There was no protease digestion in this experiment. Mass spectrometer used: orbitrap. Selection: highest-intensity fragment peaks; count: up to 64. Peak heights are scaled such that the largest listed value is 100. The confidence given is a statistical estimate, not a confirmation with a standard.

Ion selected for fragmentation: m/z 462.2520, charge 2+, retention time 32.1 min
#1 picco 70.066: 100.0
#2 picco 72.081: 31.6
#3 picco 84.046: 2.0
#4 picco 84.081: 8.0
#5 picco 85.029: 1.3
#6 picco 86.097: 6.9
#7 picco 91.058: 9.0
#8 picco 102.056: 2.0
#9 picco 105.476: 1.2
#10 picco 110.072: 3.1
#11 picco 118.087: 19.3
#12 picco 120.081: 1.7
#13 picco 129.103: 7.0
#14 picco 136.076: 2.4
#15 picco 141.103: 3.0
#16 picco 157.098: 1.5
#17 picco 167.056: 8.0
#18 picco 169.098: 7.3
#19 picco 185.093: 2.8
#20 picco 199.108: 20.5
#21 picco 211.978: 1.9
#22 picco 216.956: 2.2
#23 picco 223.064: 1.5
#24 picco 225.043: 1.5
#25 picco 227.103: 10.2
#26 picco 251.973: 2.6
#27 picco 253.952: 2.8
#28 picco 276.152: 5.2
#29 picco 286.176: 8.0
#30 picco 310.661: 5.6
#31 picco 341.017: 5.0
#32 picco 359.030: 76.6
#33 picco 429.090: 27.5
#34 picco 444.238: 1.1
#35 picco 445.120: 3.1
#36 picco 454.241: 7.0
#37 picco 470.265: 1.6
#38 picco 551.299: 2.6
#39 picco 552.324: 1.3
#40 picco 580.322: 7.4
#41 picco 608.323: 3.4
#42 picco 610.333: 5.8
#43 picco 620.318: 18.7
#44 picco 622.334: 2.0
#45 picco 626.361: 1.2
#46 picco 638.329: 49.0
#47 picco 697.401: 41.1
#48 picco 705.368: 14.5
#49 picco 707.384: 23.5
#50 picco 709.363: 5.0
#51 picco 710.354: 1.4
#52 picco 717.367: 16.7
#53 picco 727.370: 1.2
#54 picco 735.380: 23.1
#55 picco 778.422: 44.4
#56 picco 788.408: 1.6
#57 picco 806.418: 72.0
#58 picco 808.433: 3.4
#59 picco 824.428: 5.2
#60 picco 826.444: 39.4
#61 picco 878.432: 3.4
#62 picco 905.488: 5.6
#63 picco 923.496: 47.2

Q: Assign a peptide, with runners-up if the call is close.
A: EARPPSPAV 0.99

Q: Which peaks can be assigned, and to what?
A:
- y1, 118.087
- y3, 286.176
- y5, 470.265
- b4, 454.241
- b5, 551.299
- b5(2+), 276.152
- b6, 638.329
- b7, 735.380
- b8, 806.418
- b6-H2O, 620.318
- b6-H2O(2+), 310.661
- b7-H2O, 717.367
- b8-H2O, 788.408
- a1, 102.056
- a6, 610.333
- a7, 707.384
- a8, 778.422
- precursor, 923.496
- internal PA-CO, 141.103
- internal PS-CO, 157.098
- internal PA, 169.098
- internal PS, 185.093
- imm(P), 70.066
- imm(V), 72.081
- imm(E-H2O), 84.046

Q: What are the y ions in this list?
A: y1, y3 and y5.

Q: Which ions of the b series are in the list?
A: b4, b5, b6, b7 and b8.

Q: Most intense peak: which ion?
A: You are looking at imm(P) at m/z 70.066, which corresponds to the immonium ion of proline.

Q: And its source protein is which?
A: Transmembrane protein 132E (TMEM132E, Q6IEE7), residues 60 to 68.